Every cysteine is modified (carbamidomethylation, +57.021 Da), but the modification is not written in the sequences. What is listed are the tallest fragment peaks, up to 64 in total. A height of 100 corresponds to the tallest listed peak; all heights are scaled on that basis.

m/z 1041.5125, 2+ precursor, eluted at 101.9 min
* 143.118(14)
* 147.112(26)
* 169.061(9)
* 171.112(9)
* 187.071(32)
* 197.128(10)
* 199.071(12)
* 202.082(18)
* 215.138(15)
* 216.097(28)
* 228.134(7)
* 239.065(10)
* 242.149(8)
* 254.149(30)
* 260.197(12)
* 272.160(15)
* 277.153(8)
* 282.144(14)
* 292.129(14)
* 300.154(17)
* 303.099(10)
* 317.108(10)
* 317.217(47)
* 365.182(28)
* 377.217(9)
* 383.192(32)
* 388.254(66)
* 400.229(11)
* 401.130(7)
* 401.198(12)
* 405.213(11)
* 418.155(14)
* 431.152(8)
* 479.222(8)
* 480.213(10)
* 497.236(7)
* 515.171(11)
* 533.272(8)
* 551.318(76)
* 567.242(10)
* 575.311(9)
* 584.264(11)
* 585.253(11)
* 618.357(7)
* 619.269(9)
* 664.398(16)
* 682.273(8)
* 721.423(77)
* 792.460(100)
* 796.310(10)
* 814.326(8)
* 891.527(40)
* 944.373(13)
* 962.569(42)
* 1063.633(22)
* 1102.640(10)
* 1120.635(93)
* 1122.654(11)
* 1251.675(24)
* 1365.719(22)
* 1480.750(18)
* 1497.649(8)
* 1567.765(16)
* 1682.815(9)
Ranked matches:
1. EGITNSDNMGTAVAGLYAGLK: 99%
Monoisotopic mass: 2081.0099 Da | Precursor mass error: +0.3 ppm | Intensity explained: 79% | Backbone bonds with an ion: 18 of 20 | Order not fixed by the main ion series: E1-G2, G10-T11
Peak labels:
143.118,int(GI-CO)
147.112,y(1)
169.061,b(2)-H2O
171.112,int(GI)
187.071,b(2)
197.128,int(IT-H2O)
202.082,int(NS)
215.138,int(IT)
216.097,int(TN)
228.134,int(VAG)
242.149,int(AVA)
260.197,y(2)
272.160,a(3)
277.153,int(LY)
282.144,b(3)-H2O
292.129,int(YAG)
300.154,b(3)
317.108,int(NSD)
317.217,y(3)
383.192,b(4)-H2O
388.254,y(4)
401.198,b(4)
405.213,int(AGLY)
418.155,int(TNSD)
431.152,int(NSDN)
497.236,b(5)-H2O
551.318,y(5)
584.264,b(6)-H2O
585.253,b(6)-NH3
664.398,y(6)
721.423,y(7)
792.460,y(8)
814.326,b(8)-NH3
891.527,y(9)
944.373,b(9)-H2O
962.569,y(10)
1120.635,y(12)
1251.675,y(13)
1365.719,y(14)
1480.750,y(15)
1567.765,y(16)

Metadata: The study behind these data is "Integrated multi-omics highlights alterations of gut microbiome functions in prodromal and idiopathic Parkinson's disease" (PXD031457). Recorded for this sample: organism: human gut metagenome; material: feces. Digestion: trypsin. The instrument was Q Exactive HF.